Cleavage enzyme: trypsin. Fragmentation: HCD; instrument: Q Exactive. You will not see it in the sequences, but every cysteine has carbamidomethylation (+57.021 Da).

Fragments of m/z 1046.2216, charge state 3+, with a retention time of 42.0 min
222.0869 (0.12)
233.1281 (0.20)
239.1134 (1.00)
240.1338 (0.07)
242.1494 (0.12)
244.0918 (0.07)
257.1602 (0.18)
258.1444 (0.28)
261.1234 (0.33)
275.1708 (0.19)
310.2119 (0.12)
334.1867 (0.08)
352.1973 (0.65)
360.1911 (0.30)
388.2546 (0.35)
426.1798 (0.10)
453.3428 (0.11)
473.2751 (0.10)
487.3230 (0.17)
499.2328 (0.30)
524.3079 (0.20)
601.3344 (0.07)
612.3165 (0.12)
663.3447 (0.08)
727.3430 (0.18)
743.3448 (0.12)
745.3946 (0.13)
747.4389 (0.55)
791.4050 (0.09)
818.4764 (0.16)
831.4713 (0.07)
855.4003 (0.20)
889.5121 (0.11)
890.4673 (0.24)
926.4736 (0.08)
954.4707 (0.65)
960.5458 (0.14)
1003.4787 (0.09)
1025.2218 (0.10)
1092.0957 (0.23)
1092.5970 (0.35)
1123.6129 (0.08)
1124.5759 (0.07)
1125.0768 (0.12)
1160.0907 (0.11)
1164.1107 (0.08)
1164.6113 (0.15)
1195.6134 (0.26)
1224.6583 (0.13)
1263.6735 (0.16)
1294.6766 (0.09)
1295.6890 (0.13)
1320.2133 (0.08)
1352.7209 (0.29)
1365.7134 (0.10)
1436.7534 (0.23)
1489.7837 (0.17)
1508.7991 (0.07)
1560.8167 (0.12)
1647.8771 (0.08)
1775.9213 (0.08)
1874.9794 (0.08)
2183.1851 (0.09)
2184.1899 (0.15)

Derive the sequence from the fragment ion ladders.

The precursor ion (m/z 1046.2216, charge 3+) has a neutral mass of 3135.643 Da.

y ions read from the C-terminal end; the starting point is water plus a proton (19.018):
y2 275.1708: +256.1530 = a gap that may be K + Q (this step gives no order)
y3 388.2546: +113.0838 = L/I
y4 487.3230: +99.0684 = V
y6 747.4389: +260.1159 = a gap that may be L/I + M(+15.99), or P + Y (this step gives no order)
y7 818.4764: +71.0375 = A
y8 889.5121: +71.0357 = A
y9 960.5458: +71.0337 = A
y10 1123.6129: +163.0671 = Y
y11 1224.6583: +101.0454 = T
y12 1295.6890: +71.0307 = A
y13 1352.7209: +57.0319 = G
y14 1489.7837: +137.0628 = H
y15 1560.8167: +71.0330 = A
y? 2183.1851: +622.3684 = an unread stretch
Mass difference, last y ion to MH+: 953.47 = an unread stretch

Take a proton (1.007) as the start and read the b series from the N-terminus:
b2 239.1134: +238.1061 = a gap that may be H + T (this step gives no order)
b3 352.1973: +113.0839 = L/I
b4 499.2328: +147.0355 = M(+15.99)
b5 612.3165: +113.0837 = L/I
b6 727.3430: +115.0265 = D
b7 855.4003: +128.0573 = Q
b8 954.4707: +99.0704 = V
b10 1164.6113: +210.1406 = a gap that may be L/I + P (this step gives no order)
b11 1263.6735: +99.0622 = V
b? 1647.8771: +384.2036 = an unread stretch

b 1263.6735 plus y 1560.8167 differs from the neutral mass plus two protons by 313.17 = an unread stretch

That gives {238.1061}LM(ox)LDQV{210.1406}V{313.17}AHGATYAAA{260.1159}VL{256.1530}; these steps do not settle the rest. Leu and Ile weigh the same, so both are written L.

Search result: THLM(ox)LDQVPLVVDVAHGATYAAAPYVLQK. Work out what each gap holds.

238.1061 Da is TH, whose residues add up to 238.107.
210.1406 Da is PL, whose residues add up to 210.137.
313.17 Da is VDV, whose residues add up to 313.164.
260.1159 Da is PY, whose residues add up to 260.116.
256.1530 Da is QK, whose residues add up to 256.154.
Calculated mass 3135.643 Da; observed 3135.643 Da.

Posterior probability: 99%
Peak identities: y2 at 275.1708; y3 at 388.2546; y4 at 487.3230; y6 at 747.4389; y7 at 818.4764; y8 at 889.5121; y9 at 960.5458; y10 at 1123.6129; y11 at 1224.6583; y12 at 1295.6890; y13 at 1352.7209; y14 at 1489.7837; y14++ at 745.3946; y15 at 1560.8167; y21 at 2183.1851; y21++ at 1092.0957; b2 at 239.1134; b3 at 352.1973; b4 at 499.2328; b5 at 612.3165; b6 at 727.3430; b7 at 855.4003; b8 at 954.4707; b10 at 1164.6113; b11 at 1263.6735; b15 at 1647.8771; b21++ at 1124.5759; b22++ at 1160.0907; b23++ at 1195.6134; y2-H2O at 257.1602; y2-NH3 at 258.1444; b3-H2O at 334.1867; b6-CH4SO at 663.3447; b7-CH4SO at 791.4050; b8-CH4SO at 890.4673; a8 at 926.4736; int. PY-CO at 233.1281; int. AAP at 240.1338; int. LQ at 242.1494; int. DQ at 244.0918; int. PY at 261.1234; int. VPL at 310.2119; int. PYV at 360.1911; int. PYVL at 473.2751; int. PLVVD at 524.3079; int. PYVLQ at 601.3344; y21++ isotope at 1092.5970; b21++ isotope at 1125.0768; y21 isotope at 2184.1899